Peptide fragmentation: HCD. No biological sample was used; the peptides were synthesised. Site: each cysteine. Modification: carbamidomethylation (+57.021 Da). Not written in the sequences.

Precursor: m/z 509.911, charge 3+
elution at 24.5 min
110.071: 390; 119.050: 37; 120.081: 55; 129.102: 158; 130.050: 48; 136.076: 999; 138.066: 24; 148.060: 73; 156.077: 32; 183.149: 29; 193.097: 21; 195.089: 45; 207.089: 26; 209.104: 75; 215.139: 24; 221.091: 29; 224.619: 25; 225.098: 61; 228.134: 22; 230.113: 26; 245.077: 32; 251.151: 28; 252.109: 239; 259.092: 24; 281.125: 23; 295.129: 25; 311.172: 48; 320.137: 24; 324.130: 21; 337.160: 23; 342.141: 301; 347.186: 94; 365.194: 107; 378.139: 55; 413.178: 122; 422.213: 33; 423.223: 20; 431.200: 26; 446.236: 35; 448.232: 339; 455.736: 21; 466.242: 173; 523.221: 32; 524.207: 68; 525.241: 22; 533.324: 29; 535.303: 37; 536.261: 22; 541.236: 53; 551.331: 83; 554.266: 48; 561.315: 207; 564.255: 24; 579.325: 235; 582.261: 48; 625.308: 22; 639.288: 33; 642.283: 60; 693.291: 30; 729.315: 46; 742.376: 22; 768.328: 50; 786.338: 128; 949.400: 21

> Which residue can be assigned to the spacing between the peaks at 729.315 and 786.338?
That is a gap of 57.023, so it matches glycine (G) (residue mass 57.021).

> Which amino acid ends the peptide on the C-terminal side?
Residue: glutamate (E).

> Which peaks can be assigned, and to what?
[(110.07, "immonium H"), (130.05, "y1-H2O"), (136.08, "immonium Y"), (148.06, "y1"), (193.10, "internal YG-CO"), (195.09, "internal HG"), (209.10, "internal AH"), (215.14, "internal LT"), (221.09, "internal YG"), (224.62, "b4-H2O²⁺"), (228.13, "internal NL"), (230.11, "internal TQ"), (252.11, "b2"), (324.13, "y3-H2O"), (337.16, "internal QAH"), (342.14, "y3"), (347.19, "b3-H2O"), (365.19, "b3"), (413.18, "y4"), (448.23, "b4-H2O"), (466.24, "b4"), (523.22, "y5-H2O"), (524.21, "y5-NH3"), (541.24, "y5"), (551.33, "a5"), (561.32, "b5-H2O"), (579.33, "b5"), (642.28, "y6"), (729.32, "y7"), (768.33, "y8-H2O"), (786.34, "y8"), (949.40, "y9")]

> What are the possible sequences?
HNLTLYGSTQAHGE, 99%

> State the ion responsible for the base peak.
m/z 136.076 corresponds to immonium Y, i.e. the immonium ion of tyrosine.

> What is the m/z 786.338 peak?
The peak at m/z 786.338 is the ion y8, which here means the last 8 residues (GSTQAHGE), charge 1+.

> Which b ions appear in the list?
b2, b3, b4 and b5.

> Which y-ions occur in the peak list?
y1, y3, y4, y5, y6, y7, y8 and y9.